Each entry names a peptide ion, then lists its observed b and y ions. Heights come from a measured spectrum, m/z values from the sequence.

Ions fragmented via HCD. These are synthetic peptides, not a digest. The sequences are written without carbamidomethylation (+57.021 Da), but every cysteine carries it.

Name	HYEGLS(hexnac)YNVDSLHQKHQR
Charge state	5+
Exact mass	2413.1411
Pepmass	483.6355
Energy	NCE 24
175.119|3 [y1]
301.130|10 [b2]
303.178|2 [y2]
416.558|4 [y10(3+)]
417.228|3 [y6(2+)]
430.172|2 [b3]
440.236|9 [y3]
454.573|9 [y11(3+)]
473.770|3 [y7(2+)]
487.194|21 [b4]
508.927|11 [y12(3+)]
517.286|23 [y8(2+)]
574.800|96 [y9(2+)]
600.278|37 [b5]
624.334|59 [y10(2+)]
681.355|100 [y11(2+)]
762.887|22 [y12(2+)]
END

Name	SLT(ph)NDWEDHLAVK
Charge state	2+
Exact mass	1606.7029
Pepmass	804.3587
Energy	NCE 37
147.113|100 [y1]
201.123|41 [b2]
246.181|51 [y2]
317.218|53 [y3]
382.137|29 [b3]
430.302|34 [y4]
567.361|50 [y5]
682.388|19 [y6]
811.431|46 [y7]
997.510|62 [y8]
1112.537|23 [y9]
1226.580|39 [y10]
END

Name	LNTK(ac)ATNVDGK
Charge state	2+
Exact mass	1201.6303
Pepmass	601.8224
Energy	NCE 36
147.113|49 [y1]
204.134|70 [y2]
228.134|49 [b2]
319.161|46 [y3]
329.182|8 [b3]
418.230|17 [y4]
488.259|5 [y9(2+)]
499.287|5 [b4]
532.273|20 [y5]
633.320|52 [y6]
704.357|100 [y7]
874.463|36 [y8]
975.511|30 [y9]
1089.553|5 [y10]
END

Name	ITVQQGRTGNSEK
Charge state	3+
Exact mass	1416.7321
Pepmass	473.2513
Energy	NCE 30
147.113|7 [y1]
215.139|12 [b2]
276.155|2 [y2]
363.187|2 [y3]
424.715|3 [y8(2+)]
488.744|8 [y9(2+)]
534.252|1 [y5]
552.773|33 [y10(2+)]
602.307|80 [y11(2+)]
635.299|3 [y6]
652.831|100 [y12(2+)]
848.422|6 [y8]
976.481|9 [y9]
1104.539|5 [y10]
END

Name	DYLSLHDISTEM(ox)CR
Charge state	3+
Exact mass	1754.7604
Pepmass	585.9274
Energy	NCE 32
175.119|6 [y1]
279.098|72 [b2]
335.150|8 [y2]
356.641|6 [y5(2+)]
392.182|6 [b3]
482.185|25 [y3]
582.742|89 [y9(2+)]
611.228|28 [y4]
639.284|17 [y10(2+)]
682.800|47 [y11(2+)]
712.275|28 [y5]
729.357|6 [b6]
739.342|100 [y12(2+)]
799.307|61 [y6]
844.384|19 [b7]
912.391|31 [y7]
957.468|8 [b8]
1027.418|47 [y8]
1164.477|11 [y9]
END

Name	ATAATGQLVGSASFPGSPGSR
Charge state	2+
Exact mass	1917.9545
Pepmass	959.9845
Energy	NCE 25
175.119|2 [y1]
244.129|4 [b3]
315.166|4 [b4]
416.225|38 [y4]
473.235|3 [b6]
503.257|3 [y5]
560.279|5 [y6]
601.294|10 [b7]
657.331|97 [y7]
714.378|22 [b8]
802.905|5 [y17(2+)]
804.400|20 [y8]
813.446|21 [b9]
838.424|5 [y18(2+)]
870.468|6 [b10]
873.942|3 [y19(2+)]
891.432|26 [y9]
957.500|4 [b11]
962.469|18 [y10]
1028.537|5 [b12]
1049.501|18 [y11]
1106.522|100 [y12]
1115.569|6 [b13]
1205.591|48 [y13]
1262.638|10 [b14]
1318.675|25 [y14]
1446.734|6 [y15]
1503.755|22 [y16]
1604.803|6 [y17]
END

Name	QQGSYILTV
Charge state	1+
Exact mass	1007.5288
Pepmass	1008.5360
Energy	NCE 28
219.134|12 [y2]
257.124|40 [b2]
314.146|19 [b3]
332.218|7 [y3]
401.178|31 [b4]
445.302|5 [y4]
564.241|64 [b5]
608.365|5 [y5]
677.325|100 [b6]
790.409|52 [b7]
880.477|5 [y8]
891.457|21 [b8]
END

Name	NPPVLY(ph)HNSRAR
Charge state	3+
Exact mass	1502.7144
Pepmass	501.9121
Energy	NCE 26
212.103|6 [b2]
492.214|5 [y7(2+)]
548.756|14 [y8(2+)]
598.290|11 [y9(2+)]
646.817|100 [y10(2+)]
695.343|2 [y11(2+)]
END

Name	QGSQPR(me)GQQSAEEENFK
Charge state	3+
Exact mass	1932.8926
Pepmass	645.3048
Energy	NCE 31
147.113|10 [y1]
186.087|8 [b2]
273.119|24 [b3]
294.181|12 [y2]
363.188|1 [b7(2+)]
401.178|3 [b4]
408.224|11 [y3]
427.217|2 [b8(2+)]
537.267|9 [y4]
666.309|19 [y5]
668.347|5 [b6]
718.842|4 [y12(2+)]
763.845|1 [b14(2+)]
767.368|100 [y13(2+)]
795.352|27 [y6]
831.398|8 [y14(2+)]
853.427|3 [b8]
866.389|28 [y7]
874.914|23 [y15(2+)]
894.401|3 [b16(2+)]
903.424|28 [y16(2+)]
953.421|30 [y8]
1081.480|4 [y9]
END

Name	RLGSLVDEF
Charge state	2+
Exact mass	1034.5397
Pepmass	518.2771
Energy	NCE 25
166.086|86 [y1]
270.192|2 [b2]
295.129|8 [y2]
313.703|6 [b6(2+)]
327.214|2 [b3]
371.216|9 [b7(2+)]
410.156|9 [y3]
414.246|4 [b4]
435.738|5 [b8(2+)]
509.224|1 [y4]
527.330|41 [b5]
626.398|89 [b6]
741.425|78 [b7]
870.468|100 [b8]
END

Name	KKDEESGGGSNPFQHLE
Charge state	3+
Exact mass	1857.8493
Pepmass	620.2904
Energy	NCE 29
129.102|10 [b2(2+)]
148.060|12 [y1]
257.197|3 [b2]
261.145|10 [y2]
359.174|2 [b6(2+)]
372.224|3 [b3]
385.695|98 [y6(2+)]
387.685|2 [b7(2+)]
398.203|27 [y3]
416.196|3 [b8(2+)]
442.717|9 [y7(2+)]
444.707|7 [b9(2+)]
488.223|10 [b10(2+)]
501.267|3 [b4]
526.262|17 [y4]
545.244|37 [b11(2+)]
593.770|4 [b12(2+)]
615.281|5 [y12(2+)]
630.309|8 [b5]
667.305|3 [b13(2+)]
673.330|22 [y5]
717.341|6 [b6]
731.334|5 [b14(2+)]
770.383|100 [y6]
774.363|5 [b7]
799.863|8 [b15(2+)]
831.384|7 [b8]
856.405|3 [b16(2+)]
884.426|9 [y7]
888.406|12 [b9]
971.458|1 [y8]
975.438|16 [b10]
1028.480|2 [y9]
1085.501|1 [y10]
1089.481|19 [b11]
1142.522|1 [y11]
END

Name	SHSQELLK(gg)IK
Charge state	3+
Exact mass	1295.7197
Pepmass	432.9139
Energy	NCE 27
147.113|20 [y1]
225.098|19 [b2]
251.671|2 [y3(2+)]
260.197|26 [y2]
285.119|10 [b5(2+)]
308.213|4 [y4(2+)]
312.130|6 [b3]
341.661|6 [b6(2+)]
440.189|20 [b4]
502.335|98 [y3]
519.272|3 [b8(2+)]
569.231|100 [b5]
615.419|94 [y4]
682.315|44 [b6]
728.503|12 [y5]
795.400|8 [b7]
END

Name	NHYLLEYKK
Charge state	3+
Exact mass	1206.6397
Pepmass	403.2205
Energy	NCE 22
147.113|5 [y1]
219.639|26 [y3(2+)]
252.109|24 [b2]
275.208|7 [y2]
284.160|5 [y4(2+)]
340.703|12 [y5(2+)]
415.172|37 [b3]
438.271|43 [y3]
478.776|29 [y7(2+)]
528.257|100 [b4]
547.306|14 [y8(2+)]
567.314|75 [y4]
641.341|27 [b5]
680.398|17 [y5]
770.383|9 [b6]
793.482|1 [y6]
933.446|2 [b7]
END